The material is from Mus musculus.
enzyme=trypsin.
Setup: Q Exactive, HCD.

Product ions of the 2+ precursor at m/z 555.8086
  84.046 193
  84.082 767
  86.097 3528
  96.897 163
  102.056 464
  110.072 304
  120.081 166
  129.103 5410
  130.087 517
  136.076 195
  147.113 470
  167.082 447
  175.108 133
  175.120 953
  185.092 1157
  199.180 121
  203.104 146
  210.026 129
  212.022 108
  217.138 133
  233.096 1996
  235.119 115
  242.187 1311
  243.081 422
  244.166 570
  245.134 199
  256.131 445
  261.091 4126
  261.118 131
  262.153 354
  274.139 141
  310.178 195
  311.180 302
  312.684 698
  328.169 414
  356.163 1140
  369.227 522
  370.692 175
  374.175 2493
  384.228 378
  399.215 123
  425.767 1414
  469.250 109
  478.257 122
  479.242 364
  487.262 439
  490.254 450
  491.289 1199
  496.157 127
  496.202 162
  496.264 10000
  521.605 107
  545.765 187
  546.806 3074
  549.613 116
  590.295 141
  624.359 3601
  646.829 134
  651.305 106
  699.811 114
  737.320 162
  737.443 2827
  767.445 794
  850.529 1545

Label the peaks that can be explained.
  175.120 y_1 +R
  262.153 y_2 +S
  399.215 y_3 +H
  496.264 y_4 +P
  624.359 y_5 +K
  312.684 y_5^2
  737.443 y_6 +L
  369.227 y_6^2
  850.529 y_7 +L
  425.767 y_7^2
  491.289 y_8^2 +M
  261.091 b_2 +EM
  374.175 b_3 +L
  487.262 b_4 +L
  478.257 y_4-18
  479.242 y_4-17
  243.081 b_2-18
  356.163 b_3-18
  469.250 b_4-18
  102.056 a_1
  233.096 a_2
  546.806 p-18^2
  217.138 internal ML-28
  235.119 internal PH
  242.187 internal LK
  245.134 internal ML
  84.046 Imm-E-18
  84.082 Imm-K-17
  86.097 Imm-L/I
  110.072 Imm-H

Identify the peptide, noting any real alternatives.
EMLLKPHSR
Est. probability: 99%